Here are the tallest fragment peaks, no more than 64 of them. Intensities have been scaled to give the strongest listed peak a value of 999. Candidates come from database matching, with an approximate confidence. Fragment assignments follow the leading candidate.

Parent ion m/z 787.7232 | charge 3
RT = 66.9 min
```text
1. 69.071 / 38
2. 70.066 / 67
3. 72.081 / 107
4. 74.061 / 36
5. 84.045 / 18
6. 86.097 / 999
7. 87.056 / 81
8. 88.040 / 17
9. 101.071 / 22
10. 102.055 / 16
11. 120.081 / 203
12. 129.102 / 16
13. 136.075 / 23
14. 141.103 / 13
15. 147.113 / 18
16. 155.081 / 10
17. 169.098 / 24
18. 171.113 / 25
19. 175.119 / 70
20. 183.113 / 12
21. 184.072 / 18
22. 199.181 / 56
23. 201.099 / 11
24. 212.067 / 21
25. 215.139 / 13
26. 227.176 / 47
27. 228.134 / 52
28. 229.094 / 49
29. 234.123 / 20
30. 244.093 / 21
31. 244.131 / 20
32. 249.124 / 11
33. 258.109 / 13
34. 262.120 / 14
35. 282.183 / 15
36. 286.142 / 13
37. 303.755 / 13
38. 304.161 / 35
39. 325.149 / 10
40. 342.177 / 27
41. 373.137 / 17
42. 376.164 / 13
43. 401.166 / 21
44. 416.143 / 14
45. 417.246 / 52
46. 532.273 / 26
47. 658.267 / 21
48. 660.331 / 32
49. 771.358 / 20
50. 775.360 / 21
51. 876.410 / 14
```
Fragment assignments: [(175.12, "y1 +R"), (304.16, "y2 +E"), (417.25, "y3 +L"), (532.27, "y4 +D"), (660.33, "y5 +Q"), (775.36, "y6 +D"), (876.41, "y7 +T"), (171.11, "b2 +IG"), (286.14, "b3 +D"), (401.17, "b4 +D"), (658.27, "b6 +QE"), (771.36, "b7 +L"), (199.18, "int LL-CO"), (201.10, "int NN-CO"), (227.18, "int LL"), (228.13, "int IN"), (229.09, "int NN"), (234.12, "int NF-CO"), (244.09, "int DQ"), (249.12, "int FT"), (258.11, "int QE"), (262.12, "int NF"), (342.18, "int INN"), (373.14, "int DQE"), (376.16, "int NNF"), (416.14, "int GDDQ"), (74.06, "immonium T"), (84.05, "immonium E-H2O"), (86.10, "immonium L/I"), (87.06, "immonium N"), (88.04, "immonium D"), (101.07, "immonium Q"), (102.06, "immonium E"), (120.08, "immonium F")]
Best match: IGDDQELLIINNFTDQDLER (confidence 99%)
Chemical formula: C101H161N27O38; Calculated mass: 2360.1496 Da; Mass error: -0.8 ppm; Bond coverage: 12 of 19

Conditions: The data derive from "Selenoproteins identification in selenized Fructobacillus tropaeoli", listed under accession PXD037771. Taxonomy: Fructobacillus tropaeoli. Sample conditions: strain: CRL 2034; material: cell-free extract; medium: MRSf; time: 24 h growth; extract: size-exclusion chromatography selenium peak fraction, trypsin digest. Digested with trypsin. Recorded with HCD fragmentation (instrument: Q Exactive HF).